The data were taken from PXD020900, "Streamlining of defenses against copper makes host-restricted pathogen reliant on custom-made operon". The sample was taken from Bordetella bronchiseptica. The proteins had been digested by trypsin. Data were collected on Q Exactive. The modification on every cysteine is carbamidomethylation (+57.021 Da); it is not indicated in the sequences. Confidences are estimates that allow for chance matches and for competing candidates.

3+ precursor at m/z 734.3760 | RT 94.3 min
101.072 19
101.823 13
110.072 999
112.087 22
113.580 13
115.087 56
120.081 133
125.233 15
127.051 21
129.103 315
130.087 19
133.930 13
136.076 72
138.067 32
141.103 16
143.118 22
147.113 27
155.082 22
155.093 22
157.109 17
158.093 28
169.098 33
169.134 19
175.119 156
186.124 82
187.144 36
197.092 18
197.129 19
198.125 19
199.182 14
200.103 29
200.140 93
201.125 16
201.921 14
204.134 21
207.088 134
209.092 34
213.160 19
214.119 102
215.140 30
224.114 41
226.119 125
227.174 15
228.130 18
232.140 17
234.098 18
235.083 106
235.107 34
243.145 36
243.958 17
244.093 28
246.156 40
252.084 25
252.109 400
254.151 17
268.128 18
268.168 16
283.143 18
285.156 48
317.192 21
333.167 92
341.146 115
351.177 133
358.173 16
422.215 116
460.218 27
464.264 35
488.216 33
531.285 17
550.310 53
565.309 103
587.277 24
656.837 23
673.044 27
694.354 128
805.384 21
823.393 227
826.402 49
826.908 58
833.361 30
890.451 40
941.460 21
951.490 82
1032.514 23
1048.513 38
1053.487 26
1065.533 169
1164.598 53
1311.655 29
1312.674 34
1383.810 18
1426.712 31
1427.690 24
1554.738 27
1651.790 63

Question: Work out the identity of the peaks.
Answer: 175.119 y1; 246.156 y2; 317.192 y3; 464.264 y4; 565.309 y5; 694.354 y6; 823.393 y7; 951.490 y8; 1065.533 y9; 1164.598 y10; 1311.655 y11; 1426.712 y12; 1554.738 y13; 1651.790 y14; 826.402 y14²⁺; 1032.514 y18²⁺; 252.109 b2; 351.177 b3; 422.215 b4; 550.310 b5; 890.451 b8; 157.109 y1-H2O; 158.093 y1-NH3; 805.384 y7-H2O; 1048.513 y9-NH3; 234.098 b2-H2O; 235.083 b2-NH3; 333.167 b3-H2O; 224.114 a2; 186.124 int NV-CO; 198.125 int PQ-CO; 200.140 int AK; 214.119 int NV; 226.119 int PQ; 243.145 int NK; 244.093 int QD; 285.156 int NVA; 341.146 int PQD; 488.216 int PQDF; 101.072 imm(Q); 110.072 imm(H); 112.087 imm(R-NH3); 120.081 imm(F); 826.908 y14²⁺ 13C

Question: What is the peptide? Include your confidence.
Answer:
#1 HNVAKPQDFVNKEETFAAR (prob. 0.99)

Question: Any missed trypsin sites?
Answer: 1 left uncut: after K12.